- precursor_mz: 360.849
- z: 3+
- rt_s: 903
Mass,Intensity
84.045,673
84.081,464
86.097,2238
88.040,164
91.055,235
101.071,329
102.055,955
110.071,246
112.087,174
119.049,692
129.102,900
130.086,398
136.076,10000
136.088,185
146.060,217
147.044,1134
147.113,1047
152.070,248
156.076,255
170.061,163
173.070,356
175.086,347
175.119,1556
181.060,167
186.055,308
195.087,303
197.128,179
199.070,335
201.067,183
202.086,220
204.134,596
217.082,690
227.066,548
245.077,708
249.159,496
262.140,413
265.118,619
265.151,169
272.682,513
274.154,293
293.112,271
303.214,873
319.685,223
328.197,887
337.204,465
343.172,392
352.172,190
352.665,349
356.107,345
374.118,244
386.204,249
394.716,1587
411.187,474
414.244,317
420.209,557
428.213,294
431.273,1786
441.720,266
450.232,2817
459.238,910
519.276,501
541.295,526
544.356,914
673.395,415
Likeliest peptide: YEDEIQKR (99%)
Modifications: none
Formula: C46H73N13O17
Calculated mass: 1079.5247 Da
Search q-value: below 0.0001
Measured neutral mass: 1079.525 Da
Order not shown by the fragments: none
Labelled peaks: 175.119 = y1 | 303.214 = y2 | 431.273 = y3 | 544.356 = y4 | 272.682 = y4^2 | 673.395 = y5 | 337.204 = y5^2 | 394.716 = y6^2 | 459.238 = y7^2 | 293.112 = b2 | 414.244 = y3-17 | 328.197 = y5-18^2 | 386.204 = y6-17^2 | 450.232 = y7-18^2 | 265.118 = a2 | 217.082 = int ED-28 | 227.066 = int ED-18 | 245.077 = int ED | 356.107 = int EDE-18 | 374.118 = int EDE | 84.045 = Imm-E-18 | 84.081 = Imm-K-17 | 86.097 = Imm-L/I | 88.040 = Imm-D | 101.071 = Imm-Q | 102.055 = Imm-E | 112.087 = Imm-R-17 | 136.076 = Imm-Y

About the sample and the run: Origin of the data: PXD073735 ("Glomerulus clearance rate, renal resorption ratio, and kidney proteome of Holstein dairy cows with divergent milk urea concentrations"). The biological source of the sample is Bos taurus. Sample conditions: strain: German Holstein; material: kidney cortex and medulla; medium: total mixed ration, 15% crude protein. Proteins were subjected to digestion with trypsin. Analysis was carried out on Q Exactive HF.